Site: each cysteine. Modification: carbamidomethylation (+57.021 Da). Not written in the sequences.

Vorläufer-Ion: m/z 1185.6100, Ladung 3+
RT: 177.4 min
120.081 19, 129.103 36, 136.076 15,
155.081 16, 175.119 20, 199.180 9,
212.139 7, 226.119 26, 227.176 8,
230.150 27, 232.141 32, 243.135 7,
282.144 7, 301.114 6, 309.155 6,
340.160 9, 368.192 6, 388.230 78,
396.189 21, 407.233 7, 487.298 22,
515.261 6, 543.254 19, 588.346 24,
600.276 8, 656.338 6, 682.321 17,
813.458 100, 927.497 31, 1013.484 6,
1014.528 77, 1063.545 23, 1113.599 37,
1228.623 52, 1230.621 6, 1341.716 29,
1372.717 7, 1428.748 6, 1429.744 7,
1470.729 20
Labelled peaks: y1 = 175.119, y2 = 232.141, y4 = 388.230, y5 = 487.298, y6 = 588.346, y8 = 813.458, y8(2+) = 407.233, y9 = 927.497, y10 = 1014.528, y11 = 1113.599, y12 = 1228.623, y13 = 1341.716, y20(2+) = 1063.545, b2 = 227.176, b12 = 1372.717, b13 = 1429.744, a2 = 199.180, GP internal = 155.081, TK-H2O internal = 212.139, PQ internal = 226.119, TK internal = 230.150, LE internal = 243.135, PPS internal = 282.144, PQN internal = 340.160, PPSN internal = 396.189, PPSNF internal = 543.254, PPSNFL internal = 656.338, immonium F = 120.081, immonium Y = 136.076
Leading candidate: LITKPQNLN[+0.9840]DAYGPPSNFLEIDVSNPQTVGVGR
Estimated confidence: 35%
Close rivals: LITKPQN[+0.9840]LNDAYGPPSNFLEIDVSNPQTVGVGR (prob. 30%); LITKPQ[+0.9840]NLNDAYGPPSNFLEIDVSNPQTVGVGR (prob. 20%)
Organism: Homo sapiens

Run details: Biological source: Homo sapiens. The sample: material: peripheral blood mononuclear cells; treatment: inflammatory stimulation; extract: cytoplasmic protein fraction; method: Q Exactive, shotgun LC-MS/MS. Digestion was done with trypsin. Fragmentation method: HCD.